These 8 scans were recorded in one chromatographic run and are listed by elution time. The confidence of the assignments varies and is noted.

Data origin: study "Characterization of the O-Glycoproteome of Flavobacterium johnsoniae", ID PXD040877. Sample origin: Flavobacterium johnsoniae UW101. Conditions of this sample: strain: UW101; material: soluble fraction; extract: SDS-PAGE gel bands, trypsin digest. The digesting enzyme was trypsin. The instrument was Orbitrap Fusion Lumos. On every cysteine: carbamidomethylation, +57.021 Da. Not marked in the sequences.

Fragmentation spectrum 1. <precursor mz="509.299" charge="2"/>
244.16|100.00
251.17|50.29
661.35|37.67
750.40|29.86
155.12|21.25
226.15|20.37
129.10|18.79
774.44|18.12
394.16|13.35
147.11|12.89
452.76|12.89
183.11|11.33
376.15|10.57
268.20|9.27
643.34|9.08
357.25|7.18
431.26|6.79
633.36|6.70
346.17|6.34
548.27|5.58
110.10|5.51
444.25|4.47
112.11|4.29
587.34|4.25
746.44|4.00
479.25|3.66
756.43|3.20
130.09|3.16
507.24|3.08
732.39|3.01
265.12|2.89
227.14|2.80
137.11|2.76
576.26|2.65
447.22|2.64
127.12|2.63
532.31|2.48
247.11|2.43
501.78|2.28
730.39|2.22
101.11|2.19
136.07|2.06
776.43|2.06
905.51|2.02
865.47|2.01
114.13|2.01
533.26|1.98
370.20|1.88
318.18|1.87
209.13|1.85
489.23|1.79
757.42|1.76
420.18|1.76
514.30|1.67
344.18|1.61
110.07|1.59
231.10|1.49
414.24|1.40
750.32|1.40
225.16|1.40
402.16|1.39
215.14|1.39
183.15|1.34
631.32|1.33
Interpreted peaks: y1 +K 147.11; y2 +P 244.16; y3 +I 357.25; y5 +TE 587.34; y6 +Y 750.40; b2 +[Delta:H(2)C(2)]-IK 268.20; b3 +Y 431.26; b4 +T 532.31; b5 +E 661.35; b6 +I 774.44; y1-H2O 129.10; y1-NH3 130.09; y2-H2O 226.15; y2-NH3 227.14; y6-H2O 732.39; b2-NH3 251.17; b3-NH3 414.24; b4-H2O 514.30; b5-H2O 643.34; b6-H2O 756.43; a1 112.11; a5 633.36; a6 746.44; TE internal 231.10; YT-H2O internal 247.11; YT internal 265.12; TEI internal 344.18; YTE-H2O internal 376.15; YTE internal 394.16; YTEI internal 507.24; K immonium 101.11; Y immonium 136.07
Candidate: [Delta:H(2)C(2)]-IKYTEIPK
Estimated confidence: high
Other contenders: -

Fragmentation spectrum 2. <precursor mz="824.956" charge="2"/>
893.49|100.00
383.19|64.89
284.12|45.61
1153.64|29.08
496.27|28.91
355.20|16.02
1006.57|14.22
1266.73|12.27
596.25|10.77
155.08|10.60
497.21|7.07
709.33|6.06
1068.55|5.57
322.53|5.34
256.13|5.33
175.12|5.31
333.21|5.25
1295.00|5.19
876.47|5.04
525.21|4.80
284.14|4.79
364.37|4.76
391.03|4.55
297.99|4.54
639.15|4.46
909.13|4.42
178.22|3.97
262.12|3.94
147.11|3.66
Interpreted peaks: y1 +R 175.12; y9 893.49; y10 +I 1006.57; y11 +F 1153.64; y12 +L 1266.73; b2 +[Delta:H(2)C(2)]-AG 155.08; b3 +E 284.12; b4 +V 383.19; b5 +L 496.27; y9-NH3 876.47; a3 256.13; a4 355.20
Candidate: [Delta:H(2)C(2)]-AGEVLFIPAGVVHSAR
Estimated confidence: low
Other contenders: -

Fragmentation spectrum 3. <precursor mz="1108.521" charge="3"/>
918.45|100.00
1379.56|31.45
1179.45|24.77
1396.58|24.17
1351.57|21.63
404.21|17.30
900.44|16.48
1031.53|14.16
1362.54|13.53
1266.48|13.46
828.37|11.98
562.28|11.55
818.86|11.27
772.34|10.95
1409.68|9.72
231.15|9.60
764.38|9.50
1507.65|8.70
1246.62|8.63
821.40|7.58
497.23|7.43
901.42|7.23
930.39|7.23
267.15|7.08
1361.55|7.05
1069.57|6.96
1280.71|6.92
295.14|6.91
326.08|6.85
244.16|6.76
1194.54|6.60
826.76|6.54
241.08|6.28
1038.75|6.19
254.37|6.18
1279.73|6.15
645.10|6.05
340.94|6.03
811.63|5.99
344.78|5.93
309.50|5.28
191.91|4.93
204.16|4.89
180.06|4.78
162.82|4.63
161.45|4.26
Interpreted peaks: y4 404.21; y6 +SA 562.28; y8 +TT 764.38; y9 +G 821.40; y10 +P 918.45; y11 +L 1031.53; y13 +NT 1246.62; y14 +Y 1409.68; b9 1179.45; b10 +S 1266.48; b11 +L 1379.56; b12 +K 1507.65; y10-H2O 900.44; b2-H2O 241.08; b11-H2O 1361.55; b11-NH3 1362.54; b13-H2O^2+ 818.86; a11 1351.57; FF-CO internal 267.15; FF internal 295.14
Candidate: [Acetyl]-DTNNEYREDSLKFFIYNTLPGTTSAAGEK
Estimated confidence: very low
Other contenders: -

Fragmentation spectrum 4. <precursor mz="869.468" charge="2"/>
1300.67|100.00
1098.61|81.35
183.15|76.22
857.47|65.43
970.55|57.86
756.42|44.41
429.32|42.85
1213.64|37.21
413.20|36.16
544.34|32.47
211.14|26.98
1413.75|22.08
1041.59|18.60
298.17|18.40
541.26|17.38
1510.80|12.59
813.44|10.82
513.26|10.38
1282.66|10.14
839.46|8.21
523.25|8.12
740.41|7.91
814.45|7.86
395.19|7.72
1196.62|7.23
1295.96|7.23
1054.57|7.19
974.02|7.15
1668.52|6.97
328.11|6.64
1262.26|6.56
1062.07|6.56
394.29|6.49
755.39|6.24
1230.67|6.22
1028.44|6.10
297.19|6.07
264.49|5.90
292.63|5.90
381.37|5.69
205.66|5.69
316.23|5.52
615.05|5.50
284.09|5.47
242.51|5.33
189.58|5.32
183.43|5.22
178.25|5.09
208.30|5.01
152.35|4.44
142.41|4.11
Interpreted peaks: y2 +LR[Dimethyl] 316.23; y3 +I 429.32; y4 +D 544.34; y6 +PD 756.42; y7 +T 857.47; y8 +I 970.55; y9 +A 1041.59; y10 +G 1098.61; y11 +D 1213.64; y12 +S 1300.67; y13 +L 1413.75; y14 +P 1510.80; y7-H2O 839.46; y11-NH3 1196.62; y12-H2O 1282.66; PL-CO internal 183.15; PL internal 211.14; PLS internal 298.17; PDD internal 328.11; PLSD internal 413.20; PLSDGA internal 541.26
Candidate: AGVPLSDGAITPDDILR[Dimethyl]
Estimated confidence: high
Other contenders: -

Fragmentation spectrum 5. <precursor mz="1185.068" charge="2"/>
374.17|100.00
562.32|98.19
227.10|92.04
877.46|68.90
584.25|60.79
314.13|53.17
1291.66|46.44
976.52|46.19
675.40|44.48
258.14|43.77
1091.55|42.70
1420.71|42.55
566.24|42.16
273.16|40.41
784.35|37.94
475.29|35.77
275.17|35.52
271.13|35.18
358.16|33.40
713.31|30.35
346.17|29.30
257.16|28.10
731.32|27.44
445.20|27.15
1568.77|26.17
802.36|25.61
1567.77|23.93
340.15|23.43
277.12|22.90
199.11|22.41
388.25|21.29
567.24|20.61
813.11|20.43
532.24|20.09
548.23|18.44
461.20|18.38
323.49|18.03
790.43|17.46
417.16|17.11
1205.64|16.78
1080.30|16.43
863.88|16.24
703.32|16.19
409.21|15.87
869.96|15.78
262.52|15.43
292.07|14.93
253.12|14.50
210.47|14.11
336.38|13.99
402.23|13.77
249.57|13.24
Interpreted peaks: y2 +QK 275.17; y3 +I 388.25; y4 +S 475.29; y5 +S 562.32; y6 +I 675.40; y7 +D 790.43; y8 +S 877.46; y9 +V 976.52; y10 +D 1091.55; y12 +SL 1291.66; y13 +E 1420.71; y14 +F 1567.77; b2 +[Acetyl]-LD 271.13; b3 +S 358.16; b5 +PE 584.25; b6 +F 731.32; b7 +A 802.36; y2-H2O 257.16; y2-NH3 258.14; b2-H2O 253.12; b3-H2O 340.15; b5-H2O 566.24; b6-H2O 713.31; b7-H2O 784.35; a6 703.32; PE-CO internal 199.11; PE internal 227.10; EF internal 277.12; SPE internal 314.13; PEF internal 374.17; DVSD internal 417.16; PEFA internal 445.20; SPEF internal 461.20; y14 isotope 1568.77
Candidate: [Acetyl]-LDSPEFAFESLDVSDISSIQK
Estimated confidence: moderate
Other contenders: -

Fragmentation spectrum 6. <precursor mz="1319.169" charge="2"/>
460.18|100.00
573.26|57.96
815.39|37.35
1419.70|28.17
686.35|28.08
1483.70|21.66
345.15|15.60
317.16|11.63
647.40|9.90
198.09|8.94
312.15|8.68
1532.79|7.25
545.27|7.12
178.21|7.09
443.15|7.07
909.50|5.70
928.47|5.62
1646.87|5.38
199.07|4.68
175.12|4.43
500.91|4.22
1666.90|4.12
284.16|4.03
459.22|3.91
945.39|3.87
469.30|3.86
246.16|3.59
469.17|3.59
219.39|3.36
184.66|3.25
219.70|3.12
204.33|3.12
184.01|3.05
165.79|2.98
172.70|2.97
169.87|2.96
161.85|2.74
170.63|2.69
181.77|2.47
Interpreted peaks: y6 647.40; y8 +FD 909.50; y13 1483.70; b2 +[Delta:H(2)C(2)]-NG 198.09; b3 +F 345.15; b4 +D 460.18; b5 +L 573.26; b6 +I 686.35; b7 +E 815.39; b8 +I 928.47; y13-CH4SO 1419.70; y14-CH4SO 1532.79; b4-NH3 443.15; a3 317.16; a5 545.27; LIEI internal 469.30
Candidate: [Delta:H(2)C(2)]-NGFDLIEILLPSNM[Oxidation]EFDATTVKK
Estimated confidence: low
Other contenders: -

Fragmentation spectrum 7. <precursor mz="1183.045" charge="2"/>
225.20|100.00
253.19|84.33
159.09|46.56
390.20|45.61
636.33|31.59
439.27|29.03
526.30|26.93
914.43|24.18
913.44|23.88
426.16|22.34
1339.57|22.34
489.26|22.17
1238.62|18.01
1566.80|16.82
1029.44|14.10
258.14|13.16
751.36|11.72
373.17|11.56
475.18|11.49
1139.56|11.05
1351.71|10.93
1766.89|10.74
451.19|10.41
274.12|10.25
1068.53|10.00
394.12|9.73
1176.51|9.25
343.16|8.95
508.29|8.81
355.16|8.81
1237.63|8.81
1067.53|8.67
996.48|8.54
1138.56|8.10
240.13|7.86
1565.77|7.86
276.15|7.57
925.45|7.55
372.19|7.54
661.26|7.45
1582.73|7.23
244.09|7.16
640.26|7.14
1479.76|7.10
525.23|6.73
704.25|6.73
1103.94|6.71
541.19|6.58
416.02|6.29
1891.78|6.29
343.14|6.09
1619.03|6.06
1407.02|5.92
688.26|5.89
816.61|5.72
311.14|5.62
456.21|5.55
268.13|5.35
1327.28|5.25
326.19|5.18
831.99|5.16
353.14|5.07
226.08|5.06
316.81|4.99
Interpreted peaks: y2 +EK 276.15; y3 +N 390.20; y4 +V 489.26; y5 +F 636.33; y6 +D 751.36; y7 +Y 914.43; y8 +D 1029.44; y9 +F 1176.51; y10 +Y 1339.57; b2 +[Delta:H(2)C(2)]-LL 253.19; b3 +W 439.27; b4 +S 526.30; b8 913.44; y2-H2O 258.14; y3-H2O 372.19; y3-NH3 373.17; b4-H2O 508.29; a2 225.20; EN-H2O internal 226.08; EN internal 244.09; WS internal 274.12; YF internal 311.14; VNE internal 343.16; DYD internal 394.12; YFD internal 426.16; FDYD internal 541.19; W immonium 159.09
Candidate: [Delta:H(2)C(2)]-LLWSSENGIYFDYDFVNEK
Estimated confidence: high
Other contenders: -

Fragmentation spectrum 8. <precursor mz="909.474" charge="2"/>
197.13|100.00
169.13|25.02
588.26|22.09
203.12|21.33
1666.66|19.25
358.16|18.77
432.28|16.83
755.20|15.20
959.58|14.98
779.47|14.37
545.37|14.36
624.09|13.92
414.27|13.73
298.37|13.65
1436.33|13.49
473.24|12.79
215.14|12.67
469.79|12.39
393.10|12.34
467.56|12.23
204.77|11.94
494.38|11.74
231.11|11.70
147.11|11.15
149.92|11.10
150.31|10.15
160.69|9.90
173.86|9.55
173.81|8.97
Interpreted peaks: y1 +K 147.11; y4 +ATL 432.28; y5 +I 545.37; b2 +[Delta:H(2)C(2)]-LG 197.13; b4 +FE 473.24; b5 +D 588.26; y4-H2O 414.27; a2 169.13; TI internal 215.14; IDE internal 358.16
Candidate: [Delta:H(2)C(2)]-LGFEDNTIDELIATLK
Estimated confidence: low
Other contenders: -